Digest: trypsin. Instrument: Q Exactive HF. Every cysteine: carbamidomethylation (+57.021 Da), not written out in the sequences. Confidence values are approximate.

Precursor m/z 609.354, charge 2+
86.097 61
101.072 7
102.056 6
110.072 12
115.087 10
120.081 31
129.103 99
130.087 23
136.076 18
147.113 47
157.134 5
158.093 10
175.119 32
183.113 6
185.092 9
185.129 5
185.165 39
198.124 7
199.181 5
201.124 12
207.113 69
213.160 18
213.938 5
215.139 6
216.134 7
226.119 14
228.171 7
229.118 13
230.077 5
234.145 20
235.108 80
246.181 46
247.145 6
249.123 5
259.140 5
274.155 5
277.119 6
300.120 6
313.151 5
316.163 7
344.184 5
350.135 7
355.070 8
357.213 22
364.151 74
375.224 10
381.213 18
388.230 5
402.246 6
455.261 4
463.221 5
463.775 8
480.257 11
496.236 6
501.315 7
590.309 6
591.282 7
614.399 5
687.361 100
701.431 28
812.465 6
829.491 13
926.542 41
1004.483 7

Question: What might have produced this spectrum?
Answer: KYPQSLINVR
Certainty: 0.99

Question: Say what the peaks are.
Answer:
175.12  y1+
388.23  y3+
501.32  y4+
614.40  y5+
701.43  y6+
829.49  y7+
926.54  y8+
463.78  y8++
158.09  y1-NH3+
455.26  y8-NH3++
274.16  b2-H2O+
812.47  b7-H2O+
313.15  PQS internal
86.10  Imm-L/I
101.07  Imm-Q
136.08  Imm-Y

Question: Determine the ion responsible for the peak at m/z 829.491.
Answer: That peak, m/z 829.491, is y7+: the last 7 residues (QSLINVR), charge 1+.

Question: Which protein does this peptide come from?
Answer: Phosphoglucosamine mutase (glmM, P65704), residues 370 to 379.

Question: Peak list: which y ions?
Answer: y1, y3, y4, y5, y6, y7 and y8.

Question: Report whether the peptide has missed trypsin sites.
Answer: 1 missed, following K1.